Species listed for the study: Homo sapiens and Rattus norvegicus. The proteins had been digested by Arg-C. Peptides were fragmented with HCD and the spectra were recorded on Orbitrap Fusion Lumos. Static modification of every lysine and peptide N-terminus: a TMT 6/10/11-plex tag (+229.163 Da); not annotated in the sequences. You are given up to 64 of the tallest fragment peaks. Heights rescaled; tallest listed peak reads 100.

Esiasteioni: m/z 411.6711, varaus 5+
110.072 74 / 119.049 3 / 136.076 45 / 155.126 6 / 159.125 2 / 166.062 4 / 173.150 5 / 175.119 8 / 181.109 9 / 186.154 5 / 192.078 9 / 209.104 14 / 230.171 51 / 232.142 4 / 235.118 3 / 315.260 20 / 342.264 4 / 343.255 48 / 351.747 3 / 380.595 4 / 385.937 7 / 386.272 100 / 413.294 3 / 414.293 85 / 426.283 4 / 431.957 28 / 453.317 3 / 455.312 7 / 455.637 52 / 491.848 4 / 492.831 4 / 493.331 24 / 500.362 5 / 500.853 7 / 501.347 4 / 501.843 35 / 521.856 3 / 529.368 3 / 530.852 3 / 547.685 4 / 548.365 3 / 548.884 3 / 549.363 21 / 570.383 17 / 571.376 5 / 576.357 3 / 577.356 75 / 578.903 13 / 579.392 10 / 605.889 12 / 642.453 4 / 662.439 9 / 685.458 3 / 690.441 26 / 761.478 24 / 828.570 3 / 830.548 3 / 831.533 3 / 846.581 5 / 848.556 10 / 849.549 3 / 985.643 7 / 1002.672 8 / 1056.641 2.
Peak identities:
175.119 y1
351.747 y4++
578.903 y6++
386.272 y6+++
431.957 y7+++
455.637 y8+++
493.331 y9+++
547.685 y10+++
343.255 b1
414.293 b2
577.356 b3
690.441 b4
761.478 b5
685.458 y4-NH3
570.383 y6-NH3++
315.260 a1
549.363 a3
181.109 int. AH-CO
209.104 int. AH
235.118 int. HP
110.072 imm H
136.076 imm Y
230.171 tag ion
Proposed peptides:
1. LAYIAHPKLGKR (prob. 0.99)
Formula: C88[13C]12H167N22[15N]3O20
Monoisotopic mass: 2053.3133 Da
Precursor mass error: +2.8 ppm
Backbone bonds with an ion: 8 of 11
Protein's organism: Homo sapiens
Precursor neutral mass: 2053.319 Da
Residues the ladder does not order: P7-K8, L9-K11